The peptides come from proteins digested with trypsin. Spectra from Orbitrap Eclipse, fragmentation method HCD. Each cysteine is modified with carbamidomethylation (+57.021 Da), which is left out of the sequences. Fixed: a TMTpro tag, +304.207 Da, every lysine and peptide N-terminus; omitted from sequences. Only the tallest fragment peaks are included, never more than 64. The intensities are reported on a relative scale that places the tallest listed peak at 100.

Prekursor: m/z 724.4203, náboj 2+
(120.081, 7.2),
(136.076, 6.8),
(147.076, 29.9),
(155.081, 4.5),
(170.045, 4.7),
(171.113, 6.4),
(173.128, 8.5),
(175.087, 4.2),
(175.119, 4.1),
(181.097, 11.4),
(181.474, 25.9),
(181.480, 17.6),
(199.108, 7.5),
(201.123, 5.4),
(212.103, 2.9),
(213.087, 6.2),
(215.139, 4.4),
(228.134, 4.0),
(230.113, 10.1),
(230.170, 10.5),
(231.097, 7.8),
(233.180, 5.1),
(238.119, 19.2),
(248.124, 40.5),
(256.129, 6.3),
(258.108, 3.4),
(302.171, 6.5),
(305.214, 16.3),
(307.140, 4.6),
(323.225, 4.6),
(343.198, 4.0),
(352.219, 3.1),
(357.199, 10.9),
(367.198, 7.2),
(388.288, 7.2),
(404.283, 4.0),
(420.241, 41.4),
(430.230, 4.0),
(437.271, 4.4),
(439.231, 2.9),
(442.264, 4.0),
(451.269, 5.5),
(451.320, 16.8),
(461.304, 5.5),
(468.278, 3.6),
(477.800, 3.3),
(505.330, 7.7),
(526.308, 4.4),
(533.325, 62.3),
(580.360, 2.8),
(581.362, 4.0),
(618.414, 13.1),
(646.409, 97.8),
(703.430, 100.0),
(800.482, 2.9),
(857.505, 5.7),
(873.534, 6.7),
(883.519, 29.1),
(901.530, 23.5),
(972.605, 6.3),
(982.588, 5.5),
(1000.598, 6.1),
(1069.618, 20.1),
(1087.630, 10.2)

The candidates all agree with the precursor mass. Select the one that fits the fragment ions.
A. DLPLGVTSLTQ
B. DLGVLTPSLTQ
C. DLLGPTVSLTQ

Selected: C, DLLGPTVSLTQ.

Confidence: 0.99
Peak labels: 147.076 (y1), 155.081 (internal-GP), 171.113 (internal-LG), 173.128 (internal-TV-28), 181.097 (internal-PT-18), 199.108 (internal-PT), 201.123 (internal-TV), 215.139 (internal-LT), 230.113 (y2-18), 231.097 (y2-17), 238.119 (internal-GPT-18), 248.124 (y2), 256.129 (internal-GPT), 302.171 (internal-SLT), 305.214 (cleaved tag), 343.198 (y3-18), 420.241 (b1), 430.230 (y4-18), 505.330 (a2), 533.325 (b2), 618.414 (a3), 646.409 (b3), 703.430 (b4), 800.482 (b5), 873.534 (a6), 883.519 (b6-18), 901.530 (b6), 972.605 (a7), 982.588 (b7-18), 1000.598 (b7), 1069.618 (b8-18), 1087.630 (b8)